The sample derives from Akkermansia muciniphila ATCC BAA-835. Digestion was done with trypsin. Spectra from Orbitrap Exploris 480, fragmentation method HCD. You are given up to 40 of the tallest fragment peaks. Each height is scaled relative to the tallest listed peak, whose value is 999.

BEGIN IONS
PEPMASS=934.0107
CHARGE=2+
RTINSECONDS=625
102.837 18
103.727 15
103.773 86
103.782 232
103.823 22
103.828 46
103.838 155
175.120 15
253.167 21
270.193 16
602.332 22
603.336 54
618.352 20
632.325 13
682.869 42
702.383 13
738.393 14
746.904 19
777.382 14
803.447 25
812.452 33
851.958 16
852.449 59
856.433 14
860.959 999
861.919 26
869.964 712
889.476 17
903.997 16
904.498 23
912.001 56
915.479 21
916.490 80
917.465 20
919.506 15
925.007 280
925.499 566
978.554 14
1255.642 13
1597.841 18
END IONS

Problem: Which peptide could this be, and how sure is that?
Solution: IRTQISAAHTREQLDK, probability 99%

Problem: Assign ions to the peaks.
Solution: 253.167 (b2-NH3), 270.193 (b2), 618.352 (b11++), 632.325 (y5), 682.869 (b12++), 738.393 (b13-NH3++), 746.904 (b13++), 803.447 (b14++), 851.958 (b15-H2O++), 852.449 (b15-NH3++), 860.959 (b15++), 889.476 (y7), 925.007 (parent-H2O++), 925.499 (parent-NH3++), 978.554 (b9), 1255.642 (y11), 1597.841 (y14)

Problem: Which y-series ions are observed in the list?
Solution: y5, y7, y11 and y14.

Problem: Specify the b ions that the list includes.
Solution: b2, b9, b11, b12, b13, b14 and b15.